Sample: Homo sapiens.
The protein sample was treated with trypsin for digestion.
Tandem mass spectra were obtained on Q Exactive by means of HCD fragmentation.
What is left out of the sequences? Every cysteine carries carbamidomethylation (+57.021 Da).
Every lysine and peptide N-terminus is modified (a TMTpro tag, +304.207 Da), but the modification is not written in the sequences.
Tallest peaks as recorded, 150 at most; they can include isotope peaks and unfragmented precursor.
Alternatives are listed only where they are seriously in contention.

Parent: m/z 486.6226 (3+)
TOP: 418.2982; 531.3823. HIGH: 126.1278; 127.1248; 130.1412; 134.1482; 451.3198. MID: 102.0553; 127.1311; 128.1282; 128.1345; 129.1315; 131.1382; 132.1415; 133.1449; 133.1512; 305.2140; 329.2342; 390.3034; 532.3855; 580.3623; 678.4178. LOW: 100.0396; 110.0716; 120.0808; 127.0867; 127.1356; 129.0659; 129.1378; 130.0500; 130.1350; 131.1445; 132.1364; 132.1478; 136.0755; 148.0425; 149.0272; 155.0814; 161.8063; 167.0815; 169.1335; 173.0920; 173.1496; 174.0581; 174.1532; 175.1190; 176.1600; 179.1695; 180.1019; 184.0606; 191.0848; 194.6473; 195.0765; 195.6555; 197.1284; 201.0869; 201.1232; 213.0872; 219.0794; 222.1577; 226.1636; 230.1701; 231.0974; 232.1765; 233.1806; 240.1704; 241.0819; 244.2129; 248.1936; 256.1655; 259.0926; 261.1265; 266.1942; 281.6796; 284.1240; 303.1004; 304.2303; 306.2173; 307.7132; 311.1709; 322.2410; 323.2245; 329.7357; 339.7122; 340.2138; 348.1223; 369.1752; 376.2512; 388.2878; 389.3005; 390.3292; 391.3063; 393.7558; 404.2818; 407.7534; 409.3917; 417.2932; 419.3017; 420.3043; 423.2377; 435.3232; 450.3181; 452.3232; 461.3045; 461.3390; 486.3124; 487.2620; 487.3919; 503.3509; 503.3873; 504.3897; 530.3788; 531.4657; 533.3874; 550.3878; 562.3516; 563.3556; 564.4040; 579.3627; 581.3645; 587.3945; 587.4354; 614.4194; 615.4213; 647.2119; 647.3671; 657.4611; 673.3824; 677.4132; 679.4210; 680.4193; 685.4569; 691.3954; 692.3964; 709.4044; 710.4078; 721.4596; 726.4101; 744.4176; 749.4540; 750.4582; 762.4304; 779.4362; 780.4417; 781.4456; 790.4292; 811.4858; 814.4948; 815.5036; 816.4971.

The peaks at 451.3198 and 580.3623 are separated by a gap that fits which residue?
Gap: 129.0425 | Match: glutamate (E) | Residue mass: 129.0426

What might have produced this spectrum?
LLM[Oxidation]AEEK
Probability: 95%
Close rivals: nothing close

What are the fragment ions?
451.3198 [y1 +K] | 226.1636 [y1^2] | 580.3623 [y2 +E] | 709.4044 [y3 +E] | 780.4417 [y4 +A] | 418.2982 [b1 +L] | 531.3823 [b2 +L] | 678.4178 [b3 +M[Oxidation]] | 749.4540 [b4 +A] | 562.3516 [y2-H2O] | 281.6796 [y2-H2O^2] | 691.3954 [y3-H2O] | 762.4304 [y4-H2O] | 614.4194 [b3-CH4SO] | 685.4569 [b4-CH4SO] | 814.4948 [b5-CH4SO] | 390.3034 [a1] | 503.3873 [a2] | 721.4596 [a4] | 173.0920 [internal AE-CO] | 191.0848 [internal M[Oxidation]A-CO] | 201.0869 [internal AE] | 219.0794 [internal M[Oxidation]A] | 231.0974 [internal EE-CO] | 241.0819 [internal EE-H2O] | 259.0926 [internal EE] | 261.1265 [internal LM[Oxidation]] | 348.1223 [internal M[Oxidation]AE] | 102.0553 [imm(E)] | 305.2140 [intact tag] | 126.1278 [reporter ion] | 127.1248 [reporter ion] | 127.1311 [reporter ion] | 127.1356 [reporter ion] | 128.1282 [reporter ion] | 128.1345 [reporter ion] | 129.1315 [reporter ion] | 129.1378 [reporter ion] | 130.1350 [reporter ion] | 130.1412 [reporter ion] | 131.1382 [reporter ion] | 131.1445 [reporter ion] | 132.1364 [reporter ion] | 132.1415 [reporter ion] | 132.1478 [reporter ion] | 133.1449 [reporter ion] | 133.1512 [reporter ion] | 134.1482 [reporter ion] | 306.2173 [intact tag 13C] | 391.3063 [a1 13C] | 419.3017 [b1 13C] | 420.3043 [b1 13C2] | 452.3232 [y1 13C] | 504.3897 [a2 13C] | 532.3855 [b2 13C] | 533.3874 [b2 13C2] | 563.3556 [y2-H2O 13C] | 581.3645 [y2 13C] | 615.4213 [b3-CH4SO 13C] | 679.4210 [b3 13C] | 680.4193 [b3 13C2] | 692.3964 [y3-H2O 13C] | 710.4078 [y3 13C] | 750.4582 [b4 13C] | 781.4456 [y4 13C] | 815.5036 [b5-CH4SO 13C]

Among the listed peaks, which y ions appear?
y1, y2, y3 and y4.

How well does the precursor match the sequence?
The mass error is +0.2 ppm, as the calculated m/z is 486.6225.